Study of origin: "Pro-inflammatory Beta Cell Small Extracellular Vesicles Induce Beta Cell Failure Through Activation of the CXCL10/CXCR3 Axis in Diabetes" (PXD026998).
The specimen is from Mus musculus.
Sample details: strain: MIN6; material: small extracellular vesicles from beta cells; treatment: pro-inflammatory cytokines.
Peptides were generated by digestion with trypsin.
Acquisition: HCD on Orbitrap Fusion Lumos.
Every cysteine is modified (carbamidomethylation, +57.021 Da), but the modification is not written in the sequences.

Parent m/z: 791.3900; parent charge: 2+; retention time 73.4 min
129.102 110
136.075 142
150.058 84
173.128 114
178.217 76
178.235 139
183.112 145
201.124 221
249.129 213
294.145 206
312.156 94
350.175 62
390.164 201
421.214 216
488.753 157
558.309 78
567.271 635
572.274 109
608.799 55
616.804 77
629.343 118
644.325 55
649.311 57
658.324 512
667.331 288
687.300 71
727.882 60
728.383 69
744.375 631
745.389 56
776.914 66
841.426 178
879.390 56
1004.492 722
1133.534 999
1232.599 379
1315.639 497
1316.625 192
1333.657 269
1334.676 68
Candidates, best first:
  KGICVADPYEVTVM [99%]
Mods: only the fixed ones
Chemical formula: C69H112N16O22S2
Calculated mass: 1580.7579 Da
Precursor mass error: +4.8 ppm
Share of listed intensity explained: 82%
Cleavages seen: 9 of 13
Protein: Complement C3 (C3, Q2UVX4)
Organism: Bos taurus
Neutral mass: 1580.765 Da
Specificity: one end was not made by the enzyme
Order not fixed by the main ion series: K1-V5
Peaks accounted for:
- 136.075: imm Y
- 150.058: y1
- 173.128: int(VT-CO)
- 183.112: int(VT-H2O)
- 201.124: int(VT)
- 249.129: y2
- 350.175: y3
- 390.164: int(PYE)
- 421.214: b8++
- 558.309: b5
- 567.271: b10++
- 616.804: b11++
- 629.343: b6
- 658.324: b12-H2O++
- 667.331: b12++
- 744.375: b7
- 841.426: b8
- 1004.492: b9
- 1133.534: b10
- 1232.599: b11
- 1315.639: b12-H2O
- 1316.625: b12-NH3
- 1333.657: b12